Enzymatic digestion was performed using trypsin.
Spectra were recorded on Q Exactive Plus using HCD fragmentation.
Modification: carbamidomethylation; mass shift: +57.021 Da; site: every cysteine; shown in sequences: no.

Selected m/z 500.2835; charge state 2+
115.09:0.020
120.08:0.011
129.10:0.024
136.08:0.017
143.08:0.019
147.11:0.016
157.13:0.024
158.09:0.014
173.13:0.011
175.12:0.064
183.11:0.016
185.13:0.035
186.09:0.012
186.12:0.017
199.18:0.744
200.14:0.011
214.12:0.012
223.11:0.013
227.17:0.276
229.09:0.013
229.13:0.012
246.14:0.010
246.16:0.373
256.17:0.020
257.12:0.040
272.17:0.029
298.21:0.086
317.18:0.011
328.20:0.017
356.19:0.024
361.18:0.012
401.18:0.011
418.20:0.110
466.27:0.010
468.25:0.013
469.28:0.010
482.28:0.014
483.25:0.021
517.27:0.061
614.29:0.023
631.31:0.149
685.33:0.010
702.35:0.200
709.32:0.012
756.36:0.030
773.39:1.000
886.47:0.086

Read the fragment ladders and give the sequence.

The precursor, m/z 500.2835 with charge state 2+, has neutral mass 998.552 Da.

The y series goes from the C-terminus, and its starting value is water plus a proton (19.018):
y1 175.12: +156.10 = R
y2 246.16: +71.04 = A
y3 361.18: +115.02 = D
y4 418.20: +57.02 = G
y5 517.27: +99.07 = V
y6 631.31: +114.04 = N
y7 702.35: +71.04 = A
y8 773.39: +71.04 = A
y9 886.47: +113.08 = L/I
Subtract the last y ion from the whole peptide (MH+): 113.09 = L/I

The b series goes from the N-terminus, and its starting value is a proton (1.007):
b2 227.17: +226.16 = perhaps L/I + L/I
b3 298.21: +71.04 = A

IIAANVGDAR is the matched peptide, and its calculated mass is 998.551 Da. The masses do not tell L from I, so that choice is not read from the ladders.

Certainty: almost certain
Peaks accounted for:
115.09  int AA-CO
143.08  int AA
157.13  int IA-CO
158.09  y(1)-NH3
175.12  y(1)
185.13  int IA
186.09  int AN
186.12  int NV-CO
199.18  a(2)
214.12  int NV
227.17  b(2)
229.13  y(2)-NH3
246.16  y(2)
256.17  int IAA
257.12  int AAN
298.21  b(3)
356.19  int AANV
361.18  y(3)
401.18  y(4)-NH3
418.20  y(4)
466.27  b(5)-NH3
517.27  y(5)
614.29  y(6)-NH3
631.31  y(6)
685.33  y(7)-NH3
702.35  y(7)
756.36  y(8)-NH3
773.39  y(8)
886.47  y(9)